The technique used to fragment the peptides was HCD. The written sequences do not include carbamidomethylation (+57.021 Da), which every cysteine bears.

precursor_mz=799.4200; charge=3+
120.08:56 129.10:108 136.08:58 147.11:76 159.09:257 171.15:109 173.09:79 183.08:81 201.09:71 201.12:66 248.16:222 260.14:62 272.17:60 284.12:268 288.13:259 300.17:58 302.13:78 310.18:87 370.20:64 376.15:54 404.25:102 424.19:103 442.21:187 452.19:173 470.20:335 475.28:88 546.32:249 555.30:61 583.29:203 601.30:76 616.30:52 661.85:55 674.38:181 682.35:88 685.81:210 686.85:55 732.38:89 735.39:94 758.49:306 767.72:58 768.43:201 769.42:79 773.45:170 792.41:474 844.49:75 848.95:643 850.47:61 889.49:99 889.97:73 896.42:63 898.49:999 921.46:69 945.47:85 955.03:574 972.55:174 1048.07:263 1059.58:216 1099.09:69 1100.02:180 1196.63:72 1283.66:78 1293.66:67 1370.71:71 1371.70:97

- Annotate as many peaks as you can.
  * 129.10 = y1-H2O
* 147.11 = y1
* 159.09 = Imm-W
* 173.09 = a2
* 183.08 = b2-H2O
* 201.09 = b2
* 201.12 = internal-VT
* 248.16 = y2
* 260.14 = internal-TW-CO
* 272.17 = internal-WL-CO
* 284.12 = b3-H2O
* 288.13 = internal-TW
* 300.17 = internal-WL
* 302.13 = b3
* 404.25 = y4
* 470.20 = b4-H2O
* 475.28 = y5
* 546.32 = y6
* 583.29 = b5-H2O
* 601.30 = b5
* 674.38 = y7
* 682.35 = b6-H2O
* 735.39 = y16++
* 773.45 = y8
* 792.41 = y17++
* 844.49 = y9
* 848.95 = y18++
* 889.49 = y19-H2O++
* 889.97 = y19-NH3++
* 898.49 = y19++
* 955.03 = y20++
* 972.55 = y11
* 1048.07 = y21++
* 1059.58 = y12
* 1196.63 = y13
* 1283.66 = y14
* 1370.71 = y15
* 1371.70 = y15 isotope

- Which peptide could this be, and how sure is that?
  - EATWLVLNVSSHSGAAVQAAGVTK, probability 90%

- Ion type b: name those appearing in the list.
  b2, b3 and b5.